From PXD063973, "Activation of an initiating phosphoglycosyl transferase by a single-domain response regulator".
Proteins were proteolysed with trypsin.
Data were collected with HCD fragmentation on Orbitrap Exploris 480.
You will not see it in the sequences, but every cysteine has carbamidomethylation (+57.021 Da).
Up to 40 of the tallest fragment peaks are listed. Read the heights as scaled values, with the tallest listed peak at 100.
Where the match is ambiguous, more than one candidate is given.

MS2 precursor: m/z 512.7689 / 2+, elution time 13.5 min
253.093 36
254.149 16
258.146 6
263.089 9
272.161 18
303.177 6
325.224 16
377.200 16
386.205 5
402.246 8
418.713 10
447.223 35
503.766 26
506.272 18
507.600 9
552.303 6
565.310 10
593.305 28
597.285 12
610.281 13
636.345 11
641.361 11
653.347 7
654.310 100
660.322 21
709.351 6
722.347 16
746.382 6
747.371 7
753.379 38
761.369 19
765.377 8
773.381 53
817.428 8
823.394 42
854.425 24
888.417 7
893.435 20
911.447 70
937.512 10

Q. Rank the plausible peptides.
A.
#1 IGTVGGYTEK | almost certain, 99%

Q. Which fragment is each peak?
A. 377.20 y3, 597.29 y5, 654.31 y6, 753.38 y7, 854.43 y8, 911.45 y9, 272.16 b3, 258.15 y2-H2O, 418.71 y8-H2O++, 893.44 y9-H2O, 447.22 y9-H2O++, 254.15 b3-H2O, 503.77 prec-H2O++

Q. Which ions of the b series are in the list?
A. b3.

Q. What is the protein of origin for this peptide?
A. Chaperone protein DnaK (MXAN_2747, Q1D8Q9), residues 399 to 408.

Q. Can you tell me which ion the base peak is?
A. Identity of m/z 654.310: y6 - the last 6 residues (GGYTEK), charge 1+.

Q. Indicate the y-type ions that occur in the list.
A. y3, y5, y6, y7, y8 and y9.